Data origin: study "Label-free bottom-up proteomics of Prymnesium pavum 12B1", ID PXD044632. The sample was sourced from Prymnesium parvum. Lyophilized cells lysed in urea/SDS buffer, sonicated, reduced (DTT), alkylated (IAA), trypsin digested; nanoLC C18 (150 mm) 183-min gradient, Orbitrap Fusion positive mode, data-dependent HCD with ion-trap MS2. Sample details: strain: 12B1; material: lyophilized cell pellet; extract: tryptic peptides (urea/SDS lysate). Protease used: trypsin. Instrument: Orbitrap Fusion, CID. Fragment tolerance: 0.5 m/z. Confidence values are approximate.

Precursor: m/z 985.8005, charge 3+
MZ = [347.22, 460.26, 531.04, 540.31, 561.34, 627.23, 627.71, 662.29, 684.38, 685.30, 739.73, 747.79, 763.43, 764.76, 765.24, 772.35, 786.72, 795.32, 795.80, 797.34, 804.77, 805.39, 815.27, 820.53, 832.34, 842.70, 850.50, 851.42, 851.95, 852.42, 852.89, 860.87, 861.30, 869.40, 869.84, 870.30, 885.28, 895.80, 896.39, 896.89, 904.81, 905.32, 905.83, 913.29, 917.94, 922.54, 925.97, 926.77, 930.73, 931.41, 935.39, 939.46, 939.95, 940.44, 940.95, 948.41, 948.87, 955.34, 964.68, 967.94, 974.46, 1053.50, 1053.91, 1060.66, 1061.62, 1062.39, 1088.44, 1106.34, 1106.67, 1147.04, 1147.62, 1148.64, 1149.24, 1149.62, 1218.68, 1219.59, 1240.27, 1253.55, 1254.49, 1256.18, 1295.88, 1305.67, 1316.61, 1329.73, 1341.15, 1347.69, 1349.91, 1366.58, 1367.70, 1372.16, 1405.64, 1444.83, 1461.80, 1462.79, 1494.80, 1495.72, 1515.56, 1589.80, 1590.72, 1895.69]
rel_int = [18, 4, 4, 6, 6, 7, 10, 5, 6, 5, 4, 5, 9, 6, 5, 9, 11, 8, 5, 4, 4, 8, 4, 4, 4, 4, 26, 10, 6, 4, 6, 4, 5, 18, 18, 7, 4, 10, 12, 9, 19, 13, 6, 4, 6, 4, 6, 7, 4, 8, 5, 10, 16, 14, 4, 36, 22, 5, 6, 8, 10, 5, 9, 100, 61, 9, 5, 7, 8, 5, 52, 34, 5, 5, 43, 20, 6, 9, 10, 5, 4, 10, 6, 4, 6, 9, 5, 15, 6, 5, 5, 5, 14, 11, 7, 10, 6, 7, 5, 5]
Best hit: M(+15.99)HLASTDYGNFLQNEASPISTTTLAEK
Confidence in the match: firm
Mods: oxidation on M1
Error: -5.8 ppm
Explained intensity: 59%
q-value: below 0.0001
Source protein: V-type proton ATPase subunit (AB1Y20_019006, A0AB34JRY3)
Residues: 42-68
Protein's organism: Prymnesium parvum
Precursor neutral mass: 2954.380 Da
Stretches of unproven order: M1-D7, G9-N10, P18-I19, A25-K27
Ions assigned:
y3: 347.22
y4: 460.26
y5: 561.34
b11++: 627.71
b13++: 747.79
y7: 763.43
b7: 772.35
y8: 850.50
y8 iso1: 851.42
y16++: 851.95
b15++: 869.84
b16-NH3++ or b16-H2O++: 896.39
b16++: 904.81
b8: 935.39
b17-H2O++: 939.46
b17++: 948.41
b9-H2O: 974.46
b19++: 1053.91
y10: 1060.66
y10 iso1: 1061.62
b10: 1106.34
y11: 1147.62
y11 iso1: 1148.64
y12: 1218.68
y12 iso1: 1219.59
b11: 1253.55
y13-H2O: 1329.73
y13: 1347.69
b12: 1366.58
b12 iso1: 1367.70
y14: 1461.80
y14 iso1: 1462.79
b13: 1494.80
y15: 1589.80